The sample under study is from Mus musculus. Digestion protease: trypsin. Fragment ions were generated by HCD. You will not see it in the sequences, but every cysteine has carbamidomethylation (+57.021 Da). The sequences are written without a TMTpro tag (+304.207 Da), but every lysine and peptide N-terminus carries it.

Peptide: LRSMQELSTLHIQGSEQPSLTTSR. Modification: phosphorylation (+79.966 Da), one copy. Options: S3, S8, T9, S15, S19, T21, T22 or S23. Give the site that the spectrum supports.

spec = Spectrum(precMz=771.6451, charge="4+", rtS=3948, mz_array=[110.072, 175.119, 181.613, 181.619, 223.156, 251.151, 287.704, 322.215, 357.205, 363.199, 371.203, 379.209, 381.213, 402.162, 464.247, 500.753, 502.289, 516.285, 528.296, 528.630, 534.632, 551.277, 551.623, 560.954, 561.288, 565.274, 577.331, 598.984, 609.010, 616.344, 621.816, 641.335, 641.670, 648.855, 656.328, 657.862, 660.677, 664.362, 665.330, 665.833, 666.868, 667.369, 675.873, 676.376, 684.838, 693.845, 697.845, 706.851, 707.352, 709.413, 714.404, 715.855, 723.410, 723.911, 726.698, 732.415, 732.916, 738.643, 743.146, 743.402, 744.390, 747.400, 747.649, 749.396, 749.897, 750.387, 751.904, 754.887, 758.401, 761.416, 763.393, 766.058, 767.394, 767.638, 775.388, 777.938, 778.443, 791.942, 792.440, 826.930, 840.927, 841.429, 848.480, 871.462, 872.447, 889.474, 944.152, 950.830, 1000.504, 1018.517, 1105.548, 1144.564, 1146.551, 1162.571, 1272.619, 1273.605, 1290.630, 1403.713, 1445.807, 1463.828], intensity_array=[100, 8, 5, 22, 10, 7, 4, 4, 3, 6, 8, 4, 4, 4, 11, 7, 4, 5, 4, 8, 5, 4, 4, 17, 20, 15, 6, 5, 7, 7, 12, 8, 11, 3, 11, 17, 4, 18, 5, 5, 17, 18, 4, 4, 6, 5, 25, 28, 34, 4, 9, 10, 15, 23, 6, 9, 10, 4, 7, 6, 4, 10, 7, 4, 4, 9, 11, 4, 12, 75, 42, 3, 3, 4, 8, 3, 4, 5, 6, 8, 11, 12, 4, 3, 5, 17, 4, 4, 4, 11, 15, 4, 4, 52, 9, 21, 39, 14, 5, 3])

The modification lies on S3, hence LRS[Phospho]MQELSTLHIQGSEQPSLTTSR. The assignment to S3 agrees with b3^2 at 371.203, b6^2 at 565.274 and b7^2 at 621.816, while the assignment to S8 does not. The fragment evidence, b3^2 at 371.203, b6^2 at 565.274 and b7^2 at 621.816, agrees with S3 but not with T9. There is a fit between b11^3 at 560.954, y11 at 1162.571 and y12 at 1290.630 and S3, and none between b11^3 at 560.954, y11 at 1162.571 and y12 at 1290.630 and S15.

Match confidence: 99%
Peak assignments:
immonium H	110.07
y1	175.12
internal-LH-CO	223.16
internal-LH	251.15
b2^2	287.70
b3-H3PO4^2	322.22
y3	363.20
b3^2	371.20
internal-HIQ	379.21
y7^2	381.21
internal-QGSE	402.16
y4	464.25
b5^2	500.75
b6-H3PO4^2	516.29
b11^3	560.95
b11^3+i	561.29
b6^2	565.27
y5	577.33
b8-H3PO4^2	616.34
b7^2	621.82
b13^3	641.34
b13^3+i	641.67
b8-H2O^2	656.33
y6	664.36
b8^2	665.33
b8^2+i	665.83
b9-H3PO4^2	666.87
b9-H3PO4^2+i	667.37
y13-NH3^2	693.85
b9-H2O^2	706.85
b9-H2O^2+i	707.35
b9^2	715.86
b10-H3PO4^2	723.41
b10-H3PO4^2+i	723.91
y7-H2O	743.40
y7-NH3	744.39
y7	761.42
b10-H2O^2	763.39
precursor-NH3^4	767.39
precursor-NH3^4+i	767.64
b11-H3PO4^2	791.94
b11-H3PO4^2+i	792.44
b11^2	840.93
b11^2+i	841.43
b12-H3PO4^2	848.48
y8-H2O	871.46
b4	872.45
y8	889.47
b5	1000.50
y9	1018.52
y10	1105.55
y11-H2O	1144.56
y11	1162.57
y12-H2O	1272.62
y12-NH3	1273.61
y12	1290.63
y13	1403.71
b10-H3PO4	1445.81